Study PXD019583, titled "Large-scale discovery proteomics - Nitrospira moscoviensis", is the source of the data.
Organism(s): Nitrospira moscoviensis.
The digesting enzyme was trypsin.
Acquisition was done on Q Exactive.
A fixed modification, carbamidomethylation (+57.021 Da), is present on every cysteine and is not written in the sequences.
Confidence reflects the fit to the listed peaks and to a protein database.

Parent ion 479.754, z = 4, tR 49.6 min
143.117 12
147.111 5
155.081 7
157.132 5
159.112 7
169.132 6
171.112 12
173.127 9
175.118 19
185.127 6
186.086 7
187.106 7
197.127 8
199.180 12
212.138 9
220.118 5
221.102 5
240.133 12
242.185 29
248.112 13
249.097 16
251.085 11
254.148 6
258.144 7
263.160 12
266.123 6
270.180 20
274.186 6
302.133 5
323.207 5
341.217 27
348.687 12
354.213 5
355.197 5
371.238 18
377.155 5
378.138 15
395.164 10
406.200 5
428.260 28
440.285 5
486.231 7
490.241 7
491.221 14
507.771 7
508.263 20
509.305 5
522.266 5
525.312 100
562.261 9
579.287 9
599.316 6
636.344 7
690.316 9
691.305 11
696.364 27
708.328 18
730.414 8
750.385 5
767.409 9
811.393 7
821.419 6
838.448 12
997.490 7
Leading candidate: QHELAELGTVANQPGPVR [near certain]
PTMs: none
Calculated monoisotopic mass: 1914.9912 Da
Explained intensity: 66%
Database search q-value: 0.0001
From protein: DUF3209 domain-containing protein (NITMOv2_1591, A0A0K2GAP3)
Protein positions: 26-43
Observed mass: 1914.987 Da
Order not shown by the fragments: Q1-H2, L4-A5, G8-T9, N12-Q13
Fragment matches:
143.117  internal LG-CO
155.081  internal PG
157.132  internal LA-CO
169.132  internal PV-CO
171.112  internal LG
175.118  y1
185.127  internal LA
186.086  internal AN
197.127  internal PV
240.133  internal GTV-H2O
248.112  b2-H2O
249.097  b2-NH3
254.148  internal GPV
258.144  internal GTV
263.160  y5++
266.123  b2
274.186  y2
354.213  y3-NH3
371.238  y3
377.155  b3-H2O
378.138  b3-NH3
395.164  b3
428.260  y4
490.241  b9++
491.221  b4-NH3
525.312  y5
562.261  b5-NH3
579.287  b5
636.344  y6-NH3
690.316  b6-H2O
691.305  b6-NH3
696.364  y14-NH3++
708.328  b6
750.385  y7-NH3
767.409  y7
821.419  b7
838.448  y8